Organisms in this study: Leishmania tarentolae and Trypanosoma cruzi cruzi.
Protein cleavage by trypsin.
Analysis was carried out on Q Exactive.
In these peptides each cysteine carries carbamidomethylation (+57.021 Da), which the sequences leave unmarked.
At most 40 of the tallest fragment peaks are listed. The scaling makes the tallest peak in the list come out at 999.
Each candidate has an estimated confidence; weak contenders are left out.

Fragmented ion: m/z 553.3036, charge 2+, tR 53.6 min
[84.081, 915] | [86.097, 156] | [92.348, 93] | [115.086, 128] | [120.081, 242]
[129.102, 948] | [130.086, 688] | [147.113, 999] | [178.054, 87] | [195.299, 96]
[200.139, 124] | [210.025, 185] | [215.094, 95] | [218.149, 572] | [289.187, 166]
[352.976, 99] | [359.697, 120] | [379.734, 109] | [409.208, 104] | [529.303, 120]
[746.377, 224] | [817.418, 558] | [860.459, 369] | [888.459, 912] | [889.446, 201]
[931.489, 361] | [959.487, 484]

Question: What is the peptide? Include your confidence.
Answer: AFERELAAAK
Match confidence: secure
Other contenders: n/a

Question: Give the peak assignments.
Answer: 84.081 immonium K-NH3, 86.097 immonium L/I, 120.081 immonium F, 129.102 y1-H2O, 130.086 y1-NH3, 147.113 y1, 200.139 y2-H2O, 218.149 y2, 289.187 y3, 379.734 y7++, 409.208 b7++, 746.377 b6, 817.418 b7, 860.459 a8, 888.459 b8, 959.487 b9

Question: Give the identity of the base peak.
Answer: The ion y1 accounts for m/z 147.113: the last residue (K), charge 1+.

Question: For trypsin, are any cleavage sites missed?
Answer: The number of missed sites is 1: after R4.

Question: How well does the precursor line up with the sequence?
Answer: -0.1 ppm, based on a calculated m/z of 553.3037.

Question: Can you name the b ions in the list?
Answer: b6, b7, b8 and b9.